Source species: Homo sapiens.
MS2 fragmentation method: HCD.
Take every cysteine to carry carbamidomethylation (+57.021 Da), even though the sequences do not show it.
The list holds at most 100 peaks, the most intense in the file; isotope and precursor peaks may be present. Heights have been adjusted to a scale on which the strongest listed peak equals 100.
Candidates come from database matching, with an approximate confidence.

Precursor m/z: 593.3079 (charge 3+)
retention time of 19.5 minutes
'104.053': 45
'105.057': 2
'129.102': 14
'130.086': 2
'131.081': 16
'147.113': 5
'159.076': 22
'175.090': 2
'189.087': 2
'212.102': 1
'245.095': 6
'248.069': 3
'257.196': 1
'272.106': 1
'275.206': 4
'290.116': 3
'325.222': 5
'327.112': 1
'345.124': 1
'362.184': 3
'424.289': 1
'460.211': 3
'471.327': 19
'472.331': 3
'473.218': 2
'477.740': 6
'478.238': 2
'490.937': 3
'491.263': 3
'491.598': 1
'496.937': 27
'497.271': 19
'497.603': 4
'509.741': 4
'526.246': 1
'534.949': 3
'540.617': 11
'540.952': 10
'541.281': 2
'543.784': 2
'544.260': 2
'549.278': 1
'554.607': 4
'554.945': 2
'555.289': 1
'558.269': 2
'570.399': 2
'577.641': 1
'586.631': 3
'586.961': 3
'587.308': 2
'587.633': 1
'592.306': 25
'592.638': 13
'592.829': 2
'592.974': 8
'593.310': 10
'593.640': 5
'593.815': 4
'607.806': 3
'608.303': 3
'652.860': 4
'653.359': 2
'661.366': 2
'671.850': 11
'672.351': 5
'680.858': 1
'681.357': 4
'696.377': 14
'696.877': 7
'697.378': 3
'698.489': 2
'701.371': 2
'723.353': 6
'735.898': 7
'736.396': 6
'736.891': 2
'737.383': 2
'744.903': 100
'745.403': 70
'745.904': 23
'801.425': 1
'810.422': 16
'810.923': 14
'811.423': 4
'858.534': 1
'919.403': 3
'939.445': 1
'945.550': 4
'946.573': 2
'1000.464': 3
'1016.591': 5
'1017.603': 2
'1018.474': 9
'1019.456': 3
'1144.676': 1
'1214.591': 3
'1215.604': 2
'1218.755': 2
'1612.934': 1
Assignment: SAMPSCKASCKVPVKK, probability 99%
Modified residues: only the fixed ones
Calculated monoisotopic mass: 1776.9049 Da
Mass error: -1.7 ppm
Bond coverage: 12 of 15
Source protein: Beta-2-glycoprotein 1 (APOH, P02749)
Protein positions: 255-270
Neutral mass: 1776.902 Da
Fragment annotation: 104.053: imm(M) | 105.057: imm(M) isotope | 129.102: y1-H2O | 130.086: y1-NH3 | 131.081: a2 | 147.113: y1 | 159.076: b2 | 248.069: SC internal | 257.196: y2-H2O | 272.106: b3-H2O | 275.206: y2 | 290.116: b3 | 325.222: KVP internal | 327.112: PSC-H2O internal | 345.124: PSC internal | 424.289: KVPV internal | 471.327: y4 | 472.331: y4 isotope | 473.218: PSCK internal | 496.937: y13(3+) | 497.271: y13(3+) isotope | 497.603: y13(3+) 2nd isotope | 540.617: y14(3+) | 540.952: y14(3+) isotope | 541.281: y14(3+) 2nd isotope | 570.399: y5 | 587.308: prec-H2O(3+) | 593.310: prec(3+) | 593.640: prec(3+) isotope | 652.860: y11(2+) | 653.359: y11(2+) isotope | 696.377: y12(2+) | 696.877: y12(2+) isotope | 697.378: y12(2+) 2nd isotope | 698.489: y6 | 735.898: y13-H2O(2+) | 736.396: y13-H2O(2+) isotope | 736.891: y13-H2O(2+) 2nd isotope | 744.903: y13(2+) | 745.403: y13(2+) isotope | 745.904: y13(2+) 2nd isotope | 801.425: y14-H2O(2+) | 810.422: y14(2+) | 810.923: y14(2+) isotope | 811.423: y14(2+) 2nd isotope | 945.550: y8 | 1016.591: y9 | 1017.603: y9 isotope | 1144.676: y10